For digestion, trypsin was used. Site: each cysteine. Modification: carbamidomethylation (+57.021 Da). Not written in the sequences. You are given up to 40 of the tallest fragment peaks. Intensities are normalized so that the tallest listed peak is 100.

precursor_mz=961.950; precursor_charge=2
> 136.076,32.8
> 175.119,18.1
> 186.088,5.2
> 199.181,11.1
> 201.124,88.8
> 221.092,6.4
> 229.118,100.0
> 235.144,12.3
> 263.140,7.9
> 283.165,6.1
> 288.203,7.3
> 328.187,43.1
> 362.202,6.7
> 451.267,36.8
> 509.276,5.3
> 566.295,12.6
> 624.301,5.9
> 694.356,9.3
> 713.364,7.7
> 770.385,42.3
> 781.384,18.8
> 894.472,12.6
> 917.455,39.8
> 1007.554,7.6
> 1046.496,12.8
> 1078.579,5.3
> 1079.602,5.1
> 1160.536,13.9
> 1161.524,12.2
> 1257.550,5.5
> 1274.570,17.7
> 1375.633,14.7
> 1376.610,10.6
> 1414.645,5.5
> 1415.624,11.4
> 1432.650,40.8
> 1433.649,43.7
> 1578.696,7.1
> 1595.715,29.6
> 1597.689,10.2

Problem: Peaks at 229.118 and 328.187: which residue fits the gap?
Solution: The gap equals 99.069 and corresponds to valine (V), which has a residue mass of 99.068.

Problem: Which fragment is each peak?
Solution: {"229.12": "b2", "201.12": "a2", "1433.65": "y12+i", "328.19": "b3", "770.39": "y6", "1432.65": "y12", "917.46": "y7", "451.27": "y3", "136.08": "immonium Y", "1595.72": "y13", "175.12": "y1", "1274.57": "y10", "1375.63": "y11", "1160.54": "y9", "1046.50": "y8", "566.30": "y4", "235.14": "internal VY-CO", "1415.62": "y12-NH3", "263.14": "internal VY", "713.36": "y5", "288.20": "y2", "1578.70": "y13-NH3", "221.09": "internal YG", "1414.65": "y12-H2O", "1257.55": "y10-NH3"}

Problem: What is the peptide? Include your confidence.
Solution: DIVYGTNNEFGFDYLR
Reliability: confident
Other candidates: nothing close

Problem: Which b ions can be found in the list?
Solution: b2 and b3.

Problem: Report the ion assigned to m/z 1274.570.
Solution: The peak at m/z 1274.570 comes from y10, that is, the last 10 residues (NNEFGFDYLR), charge 1+.